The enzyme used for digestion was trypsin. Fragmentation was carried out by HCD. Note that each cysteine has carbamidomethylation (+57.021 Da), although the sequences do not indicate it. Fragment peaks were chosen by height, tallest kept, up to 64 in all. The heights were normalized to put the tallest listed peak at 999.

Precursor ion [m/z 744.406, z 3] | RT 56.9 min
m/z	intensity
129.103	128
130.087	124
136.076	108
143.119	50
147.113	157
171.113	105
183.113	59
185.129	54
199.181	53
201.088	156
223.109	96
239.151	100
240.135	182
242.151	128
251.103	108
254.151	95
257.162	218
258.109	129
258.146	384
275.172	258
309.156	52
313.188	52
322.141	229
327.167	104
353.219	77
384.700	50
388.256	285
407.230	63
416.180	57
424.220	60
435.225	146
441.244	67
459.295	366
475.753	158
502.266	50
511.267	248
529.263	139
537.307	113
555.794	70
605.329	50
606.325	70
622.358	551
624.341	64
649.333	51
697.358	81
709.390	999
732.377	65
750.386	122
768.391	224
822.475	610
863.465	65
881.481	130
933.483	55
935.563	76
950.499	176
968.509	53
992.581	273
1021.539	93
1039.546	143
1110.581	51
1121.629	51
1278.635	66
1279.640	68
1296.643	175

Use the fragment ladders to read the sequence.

Precursor: m/z 744.406; charge: 3+; neutral mass: 2230.196 Da.

Here is the y series, read from the C-terminus and starting from water plus a proton (19.018):
y1 147.113: +128.095 = K
y2 275.172: +128.059 = Q
y3 388.256: +113.084 = L/I
y4 459.295: +71.039 = A
y5 622.358: +163.063 = Y
y6 709.390: +87.032 = S
y7 822.475: +113.085 = L/I
y8 935.563: +113.088 = L/I
y9 992.581: +57.018 = G
y10 1121.629: +129.048 = E
Last y ion to whole peptide (MH+): 1109.57 = an open gap

Start at 1.007 (a proton) and follow the b series from the N-terminus:
b2 171.113: +170.106 = possibly A + V, or G + L/I (order not shown)
b3 258.146: +87.033 = S
b? 529.263: +271.117 = possibly D + R (order not shown)
b? 697.358: +168.095 = possibly A + P (order not shown)
b? 768.391: +71.033 = A
b? 881.481: +113.090 = L/I
b? 968.509: +87.028 = S
b? 1039.546: +71.037 = A
b? 1110.581: +71.035 = A
b? 1296.643: +186.062 = possibly W, or A + D, or E + G (order not shown)

Partial sequence: [gap 170.106]S[gap 271.117][gap 168.095]ALSAAEGLLSYALQK. Any L could be I.

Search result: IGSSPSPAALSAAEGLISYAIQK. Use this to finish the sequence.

IG accounts for the 170.106 gap (calc. 170.106).
SPS accounts for the 271.117 gap (calc. 271.117).
PA accounts for the 168.095 gap (calc. 168.090).
Total: 2230.185 Da calculated, 2230.196 Da from the precursor.

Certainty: 99%
Assignments: 147.113 is y1; 275.172 is y2; 388.256 is y3; 459.295 is y4; 622.358 is y5; 709.390 is y6; 822.475 is y7; 935.563 is y8; 992.581 is y9; 1121.629 is y10; 171.113 is b2; 258.146 is b3; 529.263 is b6; 697.358 is b8; 768.391 is b9; 881.481 is b10; 968.509 is b11; 1039.546 is b12; 1110.581 is b13; 1296.643 is b15; 129.103 is y1-18; 130.087 is y1-17; 257.162 is y2-18; 605.329 is y5-17; 240.135 is b3-18; 327.167 is b4-18; 424.220 is b5-18; 750.386 is b9-18; 863.465 is b10-18; 950.499 is b11-18; 1021.539 is b12-18; 1278.635 is b15-18; 143.119 is a2; 185.129 is internal-AL; 201.088 is internal-AE; 223.109 is internal-SY-28; 242.151 is internal-IQ; 251.103 is internal-SY; 258.109 is internal-AEG; 313.188 is internal-AIQ; 322.141 is internal-SYA; 353.219 is internal-PAAL; 435.225 is internal-ISYA; 537.307 is internal-PSPAAL; 136.076 is immonium Y; 1279.640 is b15-18 isotope